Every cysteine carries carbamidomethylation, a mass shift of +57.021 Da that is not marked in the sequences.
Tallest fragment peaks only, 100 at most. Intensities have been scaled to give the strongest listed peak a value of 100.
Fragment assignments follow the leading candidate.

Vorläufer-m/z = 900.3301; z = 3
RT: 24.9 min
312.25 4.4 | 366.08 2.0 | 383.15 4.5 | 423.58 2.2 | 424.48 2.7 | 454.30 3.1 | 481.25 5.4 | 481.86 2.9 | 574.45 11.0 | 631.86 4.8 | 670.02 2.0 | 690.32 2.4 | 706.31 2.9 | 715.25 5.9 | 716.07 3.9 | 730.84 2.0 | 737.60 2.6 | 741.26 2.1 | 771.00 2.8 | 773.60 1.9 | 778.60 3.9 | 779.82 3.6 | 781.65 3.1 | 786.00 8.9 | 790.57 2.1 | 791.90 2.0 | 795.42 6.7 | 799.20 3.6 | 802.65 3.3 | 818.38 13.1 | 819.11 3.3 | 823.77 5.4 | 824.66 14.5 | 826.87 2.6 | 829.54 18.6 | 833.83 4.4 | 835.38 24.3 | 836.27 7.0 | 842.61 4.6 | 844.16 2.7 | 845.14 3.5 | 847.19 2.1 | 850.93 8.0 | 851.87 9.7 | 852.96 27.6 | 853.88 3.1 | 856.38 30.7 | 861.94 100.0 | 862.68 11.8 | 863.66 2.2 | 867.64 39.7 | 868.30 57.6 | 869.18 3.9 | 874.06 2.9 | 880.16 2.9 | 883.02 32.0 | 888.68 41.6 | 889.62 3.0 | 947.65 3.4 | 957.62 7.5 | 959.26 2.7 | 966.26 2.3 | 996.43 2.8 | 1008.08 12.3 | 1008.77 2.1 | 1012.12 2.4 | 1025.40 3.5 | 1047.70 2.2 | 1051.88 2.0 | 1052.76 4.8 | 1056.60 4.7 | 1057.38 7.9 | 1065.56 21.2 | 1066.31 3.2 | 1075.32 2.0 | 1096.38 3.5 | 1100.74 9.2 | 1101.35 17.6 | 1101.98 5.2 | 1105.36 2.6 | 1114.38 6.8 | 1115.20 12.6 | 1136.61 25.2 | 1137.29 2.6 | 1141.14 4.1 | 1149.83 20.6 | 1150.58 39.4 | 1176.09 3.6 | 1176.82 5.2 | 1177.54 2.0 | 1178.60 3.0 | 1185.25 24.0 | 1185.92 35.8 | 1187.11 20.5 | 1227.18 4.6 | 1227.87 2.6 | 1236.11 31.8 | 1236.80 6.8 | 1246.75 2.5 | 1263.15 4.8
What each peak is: 574.45: y12(2+); 631.86: y13(2+); 690.32: y8; 824.66: y23(3+); 829.54: y9-NH3; 835.38: y16-H2O(2+); 852.96: y17-H3PO4(2+); 862.68: y24(3+); 867.64: parent-H3PO4(3+); 1008.08: y19-H3PO4(2+); 1065.56: y20-H3PO4(2+); 1101.35: y21-H3PO4(2+); 1149.83: y21(2+); 1185.92: y22(2+); 1236.11: y23(2+)
Top candidate: NNTAADT[+79.9663]EDEES[+79.9663]DGEDRGGGTSGVR (prob. 0.98)
Intensity explained: 30%; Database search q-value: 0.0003; Protein: Isoform 2 of Nipped-B-like protein (Nipbl, Q6KCD5-2); Position in protein: 2655-2679

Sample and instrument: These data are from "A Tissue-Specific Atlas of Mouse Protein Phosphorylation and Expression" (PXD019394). Organism: Mus musculus. Conditions of this sample: run type: fraction series; material: testis; extract: phosphopeptides, SCX-IMAC enrichment; fraction: 6. Protease: trypsin. Fragmentation by CID; spectra measured on LTQ Orbitrap. Fragment tolerance: 0.5 m/z.